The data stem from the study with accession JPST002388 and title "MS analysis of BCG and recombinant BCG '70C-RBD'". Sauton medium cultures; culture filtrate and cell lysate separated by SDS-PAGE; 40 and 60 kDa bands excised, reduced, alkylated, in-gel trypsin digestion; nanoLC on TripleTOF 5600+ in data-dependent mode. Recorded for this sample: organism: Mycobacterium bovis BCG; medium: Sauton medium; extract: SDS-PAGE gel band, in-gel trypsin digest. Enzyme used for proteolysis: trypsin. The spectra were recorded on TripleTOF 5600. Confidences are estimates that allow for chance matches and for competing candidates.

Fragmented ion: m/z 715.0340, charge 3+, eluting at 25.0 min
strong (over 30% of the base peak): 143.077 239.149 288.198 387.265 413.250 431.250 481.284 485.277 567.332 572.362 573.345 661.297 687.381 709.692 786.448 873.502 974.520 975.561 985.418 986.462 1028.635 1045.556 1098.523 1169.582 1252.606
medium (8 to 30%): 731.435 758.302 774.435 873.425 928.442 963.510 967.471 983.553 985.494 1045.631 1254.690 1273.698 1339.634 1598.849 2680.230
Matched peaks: y2 at 288.198, y3 at 387.265, y5 at 572.362, y6 at 687.381, b7 at 758.302, y7 at 786.448, y9 at 974.520, y10 at 1045.556, b11 at 1098.523, b12 at 1169.582, b13-H2O at 1252.606, y13-H2O at 1254.690, b14-H2O at 1339.634
First choice: AM[Oxidation]YAGFTLGGLATSVDGQVLR
Conf.: fairly high, 90%
Chemical formula: C94H151N25O30S
Calculated mass: 2142.0779 Da
Error: +1.0 ppm
Backbone bonds with an ion: 8 of 20
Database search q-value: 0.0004
Precursor neutral mass: 2142.080 Da
Residues the ladder does not order: A1-T7, L8-L11, T13-S14, G17-Q18, L20-R21